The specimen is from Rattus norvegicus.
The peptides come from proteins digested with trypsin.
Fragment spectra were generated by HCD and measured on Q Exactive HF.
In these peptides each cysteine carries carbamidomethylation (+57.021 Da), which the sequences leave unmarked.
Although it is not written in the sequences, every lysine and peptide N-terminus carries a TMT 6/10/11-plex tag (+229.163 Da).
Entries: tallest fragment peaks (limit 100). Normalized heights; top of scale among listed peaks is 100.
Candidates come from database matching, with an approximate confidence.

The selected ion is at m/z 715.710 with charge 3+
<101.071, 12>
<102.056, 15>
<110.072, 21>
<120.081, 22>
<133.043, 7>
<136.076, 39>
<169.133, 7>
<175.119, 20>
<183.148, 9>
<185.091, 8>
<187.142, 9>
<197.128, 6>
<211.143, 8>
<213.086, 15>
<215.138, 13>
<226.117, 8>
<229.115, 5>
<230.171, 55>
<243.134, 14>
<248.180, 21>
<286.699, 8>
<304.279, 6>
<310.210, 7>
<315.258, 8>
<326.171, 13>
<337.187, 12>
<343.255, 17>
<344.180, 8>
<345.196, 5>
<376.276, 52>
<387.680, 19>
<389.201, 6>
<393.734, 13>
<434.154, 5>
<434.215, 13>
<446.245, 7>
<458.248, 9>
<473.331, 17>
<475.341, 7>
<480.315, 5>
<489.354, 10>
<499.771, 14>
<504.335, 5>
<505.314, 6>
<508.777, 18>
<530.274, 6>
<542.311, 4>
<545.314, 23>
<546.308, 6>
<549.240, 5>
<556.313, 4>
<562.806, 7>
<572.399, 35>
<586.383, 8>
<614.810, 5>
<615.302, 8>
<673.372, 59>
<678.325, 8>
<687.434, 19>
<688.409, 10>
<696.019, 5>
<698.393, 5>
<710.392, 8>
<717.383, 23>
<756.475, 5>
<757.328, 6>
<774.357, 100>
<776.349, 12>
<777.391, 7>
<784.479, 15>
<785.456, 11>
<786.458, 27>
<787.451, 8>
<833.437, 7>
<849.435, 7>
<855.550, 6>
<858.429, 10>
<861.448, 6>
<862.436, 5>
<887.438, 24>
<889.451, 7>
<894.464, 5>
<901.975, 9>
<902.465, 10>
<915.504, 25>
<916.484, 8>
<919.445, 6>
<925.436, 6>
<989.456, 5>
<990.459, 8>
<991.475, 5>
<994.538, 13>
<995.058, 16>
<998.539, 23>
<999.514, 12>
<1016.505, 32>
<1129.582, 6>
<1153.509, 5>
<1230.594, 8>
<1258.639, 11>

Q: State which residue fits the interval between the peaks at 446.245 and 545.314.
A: The separation is 99.069, consistent with valine (V) at residue mass 99.068.

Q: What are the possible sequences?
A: DTVQLETLELPQDCVR - 99%

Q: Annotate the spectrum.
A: Q immonium at 101.071, E immonium at 102.056, C(cam) immonium at 133.043, y1+ at 175.119, cleaved tag at 230.171, LET-H2O internal at 326.171, LET internal at 344.180, b1+ at 345.196, y6++ at 387.680, y3+ at 434.215, b2+ at 446.245, b3+ at 545.314, y4+ at 549.240, b4+ at 673.372, y6-NH3+ at 757.328, y6+ at 774.357, b5+ at 786.458, y7+ at 887.438, b6+ at 915.504, b7-H2O+ at 998.539, b7-NH3+ at 999.514, y9+ at 1129.582, y10+ at 1230.594

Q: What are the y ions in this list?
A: y1, y3, y4, y6, y7, y9 and y10.

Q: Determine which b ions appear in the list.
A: b1, b2, b3, b4, b5 and b6.